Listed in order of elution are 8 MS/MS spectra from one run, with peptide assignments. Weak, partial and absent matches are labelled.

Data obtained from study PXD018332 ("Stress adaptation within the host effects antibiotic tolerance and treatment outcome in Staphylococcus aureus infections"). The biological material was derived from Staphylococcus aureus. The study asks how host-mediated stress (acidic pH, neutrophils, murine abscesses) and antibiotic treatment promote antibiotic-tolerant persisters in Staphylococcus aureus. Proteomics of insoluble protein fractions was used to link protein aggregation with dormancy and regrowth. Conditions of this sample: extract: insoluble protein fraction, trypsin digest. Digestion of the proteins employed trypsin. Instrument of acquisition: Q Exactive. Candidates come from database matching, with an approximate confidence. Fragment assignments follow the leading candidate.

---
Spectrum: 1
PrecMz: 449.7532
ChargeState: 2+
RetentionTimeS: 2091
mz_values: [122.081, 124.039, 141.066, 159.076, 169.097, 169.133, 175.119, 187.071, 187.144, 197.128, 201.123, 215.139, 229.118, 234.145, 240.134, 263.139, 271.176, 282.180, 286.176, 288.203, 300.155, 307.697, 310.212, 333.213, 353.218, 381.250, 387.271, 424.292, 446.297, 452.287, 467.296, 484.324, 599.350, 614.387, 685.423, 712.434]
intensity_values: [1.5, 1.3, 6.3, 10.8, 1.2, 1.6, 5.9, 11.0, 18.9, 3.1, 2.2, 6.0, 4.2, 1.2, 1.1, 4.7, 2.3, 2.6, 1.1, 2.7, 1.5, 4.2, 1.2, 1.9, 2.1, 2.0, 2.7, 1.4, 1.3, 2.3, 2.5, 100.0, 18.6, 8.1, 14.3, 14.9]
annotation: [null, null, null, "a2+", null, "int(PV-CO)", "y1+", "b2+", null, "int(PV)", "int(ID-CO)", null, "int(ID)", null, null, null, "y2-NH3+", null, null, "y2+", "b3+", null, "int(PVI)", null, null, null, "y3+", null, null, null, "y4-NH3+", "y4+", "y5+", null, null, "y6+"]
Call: GEIDPVIR (99%)
Calculated monoisotopic mass: 897.4920 Da
Backbone bonds with an ion: 6 of 7

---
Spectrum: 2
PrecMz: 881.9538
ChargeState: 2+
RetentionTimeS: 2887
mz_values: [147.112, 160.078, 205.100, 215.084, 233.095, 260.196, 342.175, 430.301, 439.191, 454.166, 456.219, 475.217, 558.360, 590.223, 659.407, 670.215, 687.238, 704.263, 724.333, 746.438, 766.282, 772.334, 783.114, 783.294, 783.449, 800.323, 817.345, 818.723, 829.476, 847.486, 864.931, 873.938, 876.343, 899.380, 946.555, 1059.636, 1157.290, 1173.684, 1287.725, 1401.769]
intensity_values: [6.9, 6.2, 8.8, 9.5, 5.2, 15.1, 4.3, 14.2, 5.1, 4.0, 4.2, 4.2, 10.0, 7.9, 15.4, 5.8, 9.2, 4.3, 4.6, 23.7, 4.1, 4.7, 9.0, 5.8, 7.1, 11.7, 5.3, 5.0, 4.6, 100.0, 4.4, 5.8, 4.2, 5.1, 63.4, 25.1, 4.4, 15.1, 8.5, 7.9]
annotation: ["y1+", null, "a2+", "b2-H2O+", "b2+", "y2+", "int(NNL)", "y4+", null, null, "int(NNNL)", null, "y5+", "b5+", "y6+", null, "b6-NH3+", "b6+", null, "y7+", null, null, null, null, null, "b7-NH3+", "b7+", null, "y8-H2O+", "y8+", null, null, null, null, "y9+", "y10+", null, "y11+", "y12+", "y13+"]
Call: MTENNNLVTSTQGIIK (99%)
Calculated monoisotopic mass: 1761.8931 Da
Backbone bonds with an ion: 13 of 15

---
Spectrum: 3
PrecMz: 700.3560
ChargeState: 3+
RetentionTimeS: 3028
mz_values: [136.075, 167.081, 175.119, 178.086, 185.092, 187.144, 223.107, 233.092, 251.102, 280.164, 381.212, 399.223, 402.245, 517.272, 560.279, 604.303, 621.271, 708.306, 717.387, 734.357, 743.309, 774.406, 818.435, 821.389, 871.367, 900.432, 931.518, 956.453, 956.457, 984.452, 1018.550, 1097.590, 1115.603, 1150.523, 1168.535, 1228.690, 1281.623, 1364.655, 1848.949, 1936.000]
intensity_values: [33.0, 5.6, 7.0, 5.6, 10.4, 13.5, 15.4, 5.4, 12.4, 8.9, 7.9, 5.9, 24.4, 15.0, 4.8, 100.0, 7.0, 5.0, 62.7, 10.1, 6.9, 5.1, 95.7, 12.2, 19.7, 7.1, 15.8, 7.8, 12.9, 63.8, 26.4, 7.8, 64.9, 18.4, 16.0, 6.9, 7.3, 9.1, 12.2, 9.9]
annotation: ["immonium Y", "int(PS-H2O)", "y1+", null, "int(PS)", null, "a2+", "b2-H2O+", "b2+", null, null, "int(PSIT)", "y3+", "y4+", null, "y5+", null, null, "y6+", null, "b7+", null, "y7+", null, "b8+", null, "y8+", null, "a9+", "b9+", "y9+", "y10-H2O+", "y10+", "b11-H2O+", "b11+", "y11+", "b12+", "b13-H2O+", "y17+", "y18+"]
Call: YSSGPNHQLPSITLSDNLR (99%)
Calculated monoisotopic mass: 2098.0443 Da
Backbone bonds with an ion: 13 of 18

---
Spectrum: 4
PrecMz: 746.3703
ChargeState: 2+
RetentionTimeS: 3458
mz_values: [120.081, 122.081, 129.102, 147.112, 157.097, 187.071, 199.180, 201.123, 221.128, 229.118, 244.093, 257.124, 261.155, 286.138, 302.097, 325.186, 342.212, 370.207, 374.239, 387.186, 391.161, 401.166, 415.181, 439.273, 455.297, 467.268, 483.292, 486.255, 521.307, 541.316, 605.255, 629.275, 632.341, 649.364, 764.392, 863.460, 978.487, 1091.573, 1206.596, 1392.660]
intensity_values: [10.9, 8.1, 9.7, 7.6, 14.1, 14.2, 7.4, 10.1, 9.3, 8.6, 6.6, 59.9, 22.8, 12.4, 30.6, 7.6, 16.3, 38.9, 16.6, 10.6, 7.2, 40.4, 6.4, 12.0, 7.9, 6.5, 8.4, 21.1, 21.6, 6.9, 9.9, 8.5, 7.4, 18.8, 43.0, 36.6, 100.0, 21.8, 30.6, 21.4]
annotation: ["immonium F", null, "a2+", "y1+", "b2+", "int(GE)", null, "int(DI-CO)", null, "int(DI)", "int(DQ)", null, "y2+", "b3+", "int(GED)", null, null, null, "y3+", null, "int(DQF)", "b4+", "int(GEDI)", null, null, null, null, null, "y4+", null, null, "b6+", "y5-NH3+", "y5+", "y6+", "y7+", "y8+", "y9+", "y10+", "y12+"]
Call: VGEDIDVDQFLNK (99%)
Calculated monoisotopic mass: 1490.7253 Da
Backbone bonds with an ion: 12 of 12

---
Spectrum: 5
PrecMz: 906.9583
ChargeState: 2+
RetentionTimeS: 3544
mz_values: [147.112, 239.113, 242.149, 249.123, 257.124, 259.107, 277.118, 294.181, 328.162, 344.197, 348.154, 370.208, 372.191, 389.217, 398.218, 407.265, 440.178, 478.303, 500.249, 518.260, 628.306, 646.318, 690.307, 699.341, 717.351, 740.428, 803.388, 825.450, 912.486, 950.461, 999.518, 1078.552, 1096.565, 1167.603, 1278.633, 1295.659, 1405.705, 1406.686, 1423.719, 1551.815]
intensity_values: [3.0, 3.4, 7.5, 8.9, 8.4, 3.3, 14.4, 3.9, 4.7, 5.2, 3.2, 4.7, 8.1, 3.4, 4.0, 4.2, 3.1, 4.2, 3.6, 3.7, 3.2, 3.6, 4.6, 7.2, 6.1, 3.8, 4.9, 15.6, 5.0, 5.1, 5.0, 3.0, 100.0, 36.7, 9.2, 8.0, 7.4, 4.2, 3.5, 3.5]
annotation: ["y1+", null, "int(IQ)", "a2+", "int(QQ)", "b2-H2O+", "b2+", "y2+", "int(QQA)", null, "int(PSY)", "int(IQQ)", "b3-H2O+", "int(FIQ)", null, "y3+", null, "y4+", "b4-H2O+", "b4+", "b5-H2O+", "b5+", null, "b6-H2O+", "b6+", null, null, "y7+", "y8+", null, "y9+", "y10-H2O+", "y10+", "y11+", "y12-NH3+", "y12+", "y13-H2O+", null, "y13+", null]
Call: EFIQQAPSSPSYALFK (50%); EFIQQAPSSPSYAIFK (50%)
The I/L forms fit the peaks equally well.

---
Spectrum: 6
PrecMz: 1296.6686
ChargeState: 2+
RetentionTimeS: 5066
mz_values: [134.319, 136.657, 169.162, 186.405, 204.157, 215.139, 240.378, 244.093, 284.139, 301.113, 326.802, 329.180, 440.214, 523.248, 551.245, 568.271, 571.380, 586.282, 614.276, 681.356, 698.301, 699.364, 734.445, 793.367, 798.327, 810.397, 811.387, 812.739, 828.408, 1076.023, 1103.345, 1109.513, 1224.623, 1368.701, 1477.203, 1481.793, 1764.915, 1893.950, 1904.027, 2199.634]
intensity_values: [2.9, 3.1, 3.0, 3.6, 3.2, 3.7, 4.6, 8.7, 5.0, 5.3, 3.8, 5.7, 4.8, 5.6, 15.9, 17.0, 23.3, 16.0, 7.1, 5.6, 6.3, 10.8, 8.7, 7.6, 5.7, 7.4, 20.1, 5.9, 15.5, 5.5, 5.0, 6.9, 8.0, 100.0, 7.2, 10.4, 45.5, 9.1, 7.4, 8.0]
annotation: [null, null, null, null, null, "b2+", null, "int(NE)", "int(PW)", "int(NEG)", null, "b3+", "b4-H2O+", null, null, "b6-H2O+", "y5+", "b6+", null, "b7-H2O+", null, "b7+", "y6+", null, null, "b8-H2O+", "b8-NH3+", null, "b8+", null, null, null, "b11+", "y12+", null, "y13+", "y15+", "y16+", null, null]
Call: TLNEGAIEPWIPTSSDFYPTLLK (90%)
Calculated monoisotopic mass: 2591.3159 Da
Backbone bonds with an ion: 9 of 22

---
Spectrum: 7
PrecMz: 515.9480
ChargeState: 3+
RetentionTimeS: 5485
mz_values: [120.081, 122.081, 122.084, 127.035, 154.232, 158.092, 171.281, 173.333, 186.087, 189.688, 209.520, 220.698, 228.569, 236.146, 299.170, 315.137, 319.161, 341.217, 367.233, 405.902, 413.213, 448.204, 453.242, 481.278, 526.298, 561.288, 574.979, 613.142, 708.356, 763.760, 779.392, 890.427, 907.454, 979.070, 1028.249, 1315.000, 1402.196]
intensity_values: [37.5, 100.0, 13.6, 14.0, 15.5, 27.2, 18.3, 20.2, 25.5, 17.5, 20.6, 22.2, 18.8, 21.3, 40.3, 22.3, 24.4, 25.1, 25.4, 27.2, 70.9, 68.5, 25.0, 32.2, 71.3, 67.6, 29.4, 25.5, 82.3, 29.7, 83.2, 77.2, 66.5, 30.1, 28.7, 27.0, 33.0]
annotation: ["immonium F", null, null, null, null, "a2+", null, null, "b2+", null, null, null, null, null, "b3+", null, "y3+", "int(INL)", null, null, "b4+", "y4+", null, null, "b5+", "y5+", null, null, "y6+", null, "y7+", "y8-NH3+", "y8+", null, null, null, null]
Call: NAINLLQAFLEGDK (99%)
Calculated monoisotopic mass: 1544.8199 Da
Backbone bonds with an ion: 10 of 13

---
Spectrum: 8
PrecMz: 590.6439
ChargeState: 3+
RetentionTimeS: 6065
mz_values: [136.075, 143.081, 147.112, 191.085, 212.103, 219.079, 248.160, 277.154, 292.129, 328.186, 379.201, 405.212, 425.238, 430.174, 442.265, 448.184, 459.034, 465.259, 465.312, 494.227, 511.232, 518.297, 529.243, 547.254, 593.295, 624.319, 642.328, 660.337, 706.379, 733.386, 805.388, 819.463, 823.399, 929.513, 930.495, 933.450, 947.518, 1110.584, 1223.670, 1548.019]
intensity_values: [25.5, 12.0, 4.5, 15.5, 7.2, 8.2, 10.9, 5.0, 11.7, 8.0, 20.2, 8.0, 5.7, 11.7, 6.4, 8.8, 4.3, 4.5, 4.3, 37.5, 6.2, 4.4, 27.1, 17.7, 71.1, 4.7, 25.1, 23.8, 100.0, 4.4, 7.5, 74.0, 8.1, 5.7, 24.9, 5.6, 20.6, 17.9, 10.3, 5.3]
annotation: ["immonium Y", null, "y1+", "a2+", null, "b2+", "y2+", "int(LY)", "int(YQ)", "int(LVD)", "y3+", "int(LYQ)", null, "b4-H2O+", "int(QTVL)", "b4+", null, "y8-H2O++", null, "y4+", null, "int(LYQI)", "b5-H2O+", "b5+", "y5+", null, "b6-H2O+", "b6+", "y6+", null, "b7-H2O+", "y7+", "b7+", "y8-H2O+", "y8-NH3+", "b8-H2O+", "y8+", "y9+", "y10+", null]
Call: SMQTVLYQILVDMTK (99%)
Calculated monoisotopic mass: 1768.9103 Da
Backbone bonds with an ion: 12 of 14